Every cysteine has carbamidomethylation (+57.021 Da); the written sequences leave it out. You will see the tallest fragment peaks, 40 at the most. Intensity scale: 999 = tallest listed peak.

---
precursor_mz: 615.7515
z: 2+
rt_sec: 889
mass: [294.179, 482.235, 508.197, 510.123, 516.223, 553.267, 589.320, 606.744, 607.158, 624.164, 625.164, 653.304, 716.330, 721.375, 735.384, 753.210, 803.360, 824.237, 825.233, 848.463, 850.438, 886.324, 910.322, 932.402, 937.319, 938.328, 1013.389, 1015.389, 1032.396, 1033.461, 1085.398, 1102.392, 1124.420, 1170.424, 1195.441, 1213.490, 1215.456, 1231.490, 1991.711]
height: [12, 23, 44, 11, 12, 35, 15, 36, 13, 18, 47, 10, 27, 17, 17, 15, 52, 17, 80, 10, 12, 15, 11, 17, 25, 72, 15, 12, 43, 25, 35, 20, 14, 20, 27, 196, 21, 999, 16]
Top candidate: AQQENEALFK with an iron(III) ion in place of three protons (+52.911 Da); the site is not settled [toss-up, 40%]; alternatively something unlisted [toss-up, 60%]
Fragment ions:
* 294.179 = y2
* 510.123 = b4
* 606.744 = parent-H2O++
* 624.164 = b5
* 721.375 = y6
* 753.210 = b6
* 824.237 = b7
* 886.324 = y7-NH3
* 937.319 = b8
* 1013.389 = y8-H2O

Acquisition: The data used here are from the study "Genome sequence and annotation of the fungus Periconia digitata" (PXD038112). In terms of species, the sample is from Periconia digitata. Mycelium ground in liquid nitrogen, sequential Tris/NaCl/urea/guanidine extraction, reduction, alkylation, trypsin digestion, C18 cleanup; nanoUHPLC timsTOF Pro PASEF DDA, Aurora C18 column, 57 min gradient. Conditions of this sample: strain: Y3 (CNCM I-4278); material: mycelium. Protein digestion was performed with trypsin. Instrument: timsTOF Pro.